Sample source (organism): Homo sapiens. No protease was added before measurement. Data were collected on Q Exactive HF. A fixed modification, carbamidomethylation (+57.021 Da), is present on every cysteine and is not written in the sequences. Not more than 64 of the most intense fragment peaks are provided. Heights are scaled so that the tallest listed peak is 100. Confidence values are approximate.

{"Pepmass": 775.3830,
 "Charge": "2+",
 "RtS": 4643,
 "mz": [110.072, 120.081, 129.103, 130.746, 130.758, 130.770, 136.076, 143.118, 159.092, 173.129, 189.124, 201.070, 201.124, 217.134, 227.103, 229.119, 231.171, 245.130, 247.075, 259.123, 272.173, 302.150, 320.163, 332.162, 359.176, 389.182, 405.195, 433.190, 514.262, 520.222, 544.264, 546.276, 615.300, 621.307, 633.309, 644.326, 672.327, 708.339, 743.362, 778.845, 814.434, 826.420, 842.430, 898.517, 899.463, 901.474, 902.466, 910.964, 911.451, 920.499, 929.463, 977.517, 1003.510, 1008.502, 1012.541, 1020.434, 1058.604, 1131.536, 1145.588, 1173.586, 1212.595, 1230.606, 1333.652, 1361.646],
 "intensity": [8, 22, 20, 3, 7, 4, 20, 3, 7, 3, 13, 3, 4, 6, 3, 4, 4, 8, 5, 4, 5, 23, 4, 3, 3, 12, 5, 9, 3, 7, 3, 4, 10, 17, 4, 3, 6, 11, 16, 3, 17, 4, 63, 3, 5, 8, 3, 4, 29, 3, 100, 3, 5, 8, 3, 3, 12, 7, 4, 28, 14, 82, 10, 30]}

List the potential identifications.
{"RMQQAGAVSPFGMLG": 0.99}

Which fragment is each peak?
mz,ion
120.081,F immonium
189.124,y2
217.134,int. PF-28
245.130,int. PF
302.150,int. PFG
320.163,y3
332.162,int. SPF
359.176,y4-18
389.182,int. SPFG
433.190,int. PFGM
544.264,b4
546.276,int. PFGML
615.300,b5
621.307,y6
644.326,a6
672.327,b6
708.339,y7
743.362,b7
814.434,a8
842.430,b8
911.451,b9-18
929.463,b9
1008.502,b10-18
1145.588,a11
1173.586,b11
1212.595,b12-18
1230.606,b12
1333.652,a13
1361.646,b13